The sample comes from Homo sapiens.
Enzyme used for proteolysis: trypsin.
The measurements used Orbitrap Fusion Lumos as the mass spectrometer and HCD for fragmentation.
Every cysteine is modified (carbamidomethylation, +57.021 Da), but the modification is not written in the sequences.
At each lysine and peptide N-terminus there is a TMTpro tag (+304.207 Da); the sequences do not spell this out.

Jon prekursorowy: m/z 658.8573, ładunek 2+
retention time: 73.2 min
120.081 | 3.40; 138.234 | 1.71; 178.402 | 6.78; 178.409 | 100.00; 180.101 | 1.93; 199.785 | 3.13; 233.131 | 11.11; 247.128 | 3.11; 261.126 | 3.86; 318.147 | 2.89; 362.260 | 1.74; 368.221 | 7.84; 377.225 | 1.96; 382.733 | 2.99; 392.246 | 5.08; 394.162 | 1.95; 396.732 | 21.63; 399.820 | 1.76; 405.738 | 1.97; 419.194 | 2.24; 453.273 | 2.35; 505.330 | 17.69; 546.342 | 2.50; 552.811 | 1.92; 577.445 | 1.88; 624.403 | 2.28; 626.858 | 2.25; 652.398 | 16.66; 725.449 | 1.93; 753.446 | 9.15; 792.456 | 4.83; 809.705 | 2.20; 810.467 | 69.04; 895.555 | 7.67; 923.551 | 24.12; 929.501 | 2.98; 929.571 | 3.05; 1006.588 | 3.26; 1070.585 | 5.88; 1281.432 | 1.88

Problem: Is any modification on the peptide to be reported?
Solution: Yes, oxidation on M7.

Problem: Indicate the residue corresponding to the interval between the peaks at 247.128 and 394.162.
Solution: A residue mass of 147.035, that of methionine (M) with oxidation, matches the observed gap of 147.034.

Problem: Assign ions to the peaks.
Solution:
m/z 247.13: y2 +ID
m/z 394.16: y3 +M[+15.9949]
m/z 392.25: b1 +S
m/z 505.33: b2 +I
m/z 652.40: b3 +F
m/z 753.45: b4 +T
m/z 810.47: b5 +G
m/z 923.55: b6 +L
m/z 1070.59: b7 +M[+15.9949]
m/z 792.46: b5-H2O
m/z 1006.59: b7-CH4SO
m/z 624.40: a3
m/z 725.45: a4
m/z 895.56: a6
m/z 626.86: precursor-CH4SO++
m/z 233.13: internal LM[+15.9949]-CO
m/z 261.13: internal LM[+15.9949]
m/z 318.15: internal GLM[+15.9949]
m/z 419.19: internal TGLM[+15.9949]
m/z 120.08: F immonium

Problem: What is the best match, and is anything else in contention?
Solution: SIFTGLM[+15.9949]ID (prob. 0.99)